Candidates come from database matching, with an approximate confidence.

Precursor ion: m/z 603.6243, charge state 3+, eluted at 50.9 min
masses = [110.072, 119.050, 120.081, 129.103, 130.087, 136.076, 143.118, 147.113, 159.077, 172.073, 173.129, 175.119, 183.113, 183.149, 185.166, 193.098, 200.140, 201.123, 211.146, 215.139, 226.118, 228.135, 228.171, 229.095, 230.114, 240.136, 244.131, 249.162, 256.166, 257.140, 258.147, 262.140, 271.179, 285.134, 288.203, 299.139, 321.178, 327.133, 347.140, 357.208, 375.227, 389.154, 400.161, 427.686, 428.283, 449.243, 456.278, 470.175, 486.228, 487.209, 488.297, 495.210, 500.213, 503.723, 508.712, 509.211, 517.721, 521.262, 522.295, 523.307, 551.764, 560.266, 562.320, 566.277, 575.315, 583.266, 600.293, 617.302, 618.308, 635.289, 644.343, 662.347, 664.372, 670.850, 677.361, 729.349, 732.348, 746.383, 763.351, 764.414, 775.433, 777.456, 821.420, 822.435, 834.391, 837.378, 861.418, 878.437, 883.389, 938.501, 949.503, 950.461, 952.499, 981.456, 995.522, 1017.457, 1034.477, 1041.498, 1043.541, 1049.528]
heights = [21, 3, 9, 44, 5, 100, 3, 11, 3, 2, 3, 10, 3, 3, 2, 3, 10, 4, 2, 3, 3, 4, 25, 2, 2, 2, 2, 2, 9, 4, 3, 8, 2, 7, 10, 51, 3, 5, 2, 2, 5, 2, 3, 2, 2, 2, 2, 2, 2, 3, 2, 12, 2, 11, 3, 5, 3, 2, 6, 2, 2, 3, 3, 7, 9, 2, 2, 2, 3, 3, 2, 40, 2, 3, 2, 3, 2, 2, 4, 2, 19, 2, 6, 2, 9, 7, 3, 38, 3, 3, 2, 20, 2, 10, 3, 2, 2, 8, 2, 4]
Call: HFDKDGNGYISSAELR
ID confidence: 0.99
Modifications: none | Elemental formula: C78H117N23O27 | Precursor error: +1.2 ppm | Bonds covered: 9 of 15 | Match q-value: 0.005 | Protein match: Uncharacterized protein (GEV33_008960, A0A8J6L9L3) | Location: 97-112 | Organism: Tenebrio molitor | Observed mass: 1807.851 Da | Order not shown by the fragments: H1-F2, K4-N7, S12-E14
Annotation:
* 175.12 = y1
* 288.20 = y2
* 575.32 = y5
* 662.35 = y6
* 775.43 = y7
* 938.50 = y8
* 995.52 = y9
* 285.13 = b2
* 400.16 = b3
* 517.72 = b9++
* 271.18 = y2-NH3
* 644.34 = y6-H2O
* 508.71 = b9-H2O++
* 509.21 = b9-NH3++
* 257.14 = a2
* 229.10 = int(GNG)
* 110.07 = Imm-H
* 120.08 = Imm-F
* 136.08 = Imm-Y
Apparently also in the isolation window: YYGGNQFIDK (2+, m/z 602.79): y1 147.11, y2 262.14, b2 327.13, y3 375.23, y4 522.30, y7 821.42, y8 878.44, y9 1041.50

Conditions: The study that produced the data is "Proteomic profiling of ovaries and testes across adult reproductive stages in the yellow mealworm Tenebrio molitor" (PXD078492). Taxon: Tenebrio molitor. Gonad proteins digested to peptides; EASY-nLC 1200 with C18 trap and 15 cm analytical column, 120-min gradient, Q Exactive HF, data-dependent acquisition. The sample: material: ovary; time: 1 days post-eclosion. The proteins had been digested by trypsin. Spectra were recorded on Q Exactive HF using HCD fragmentation.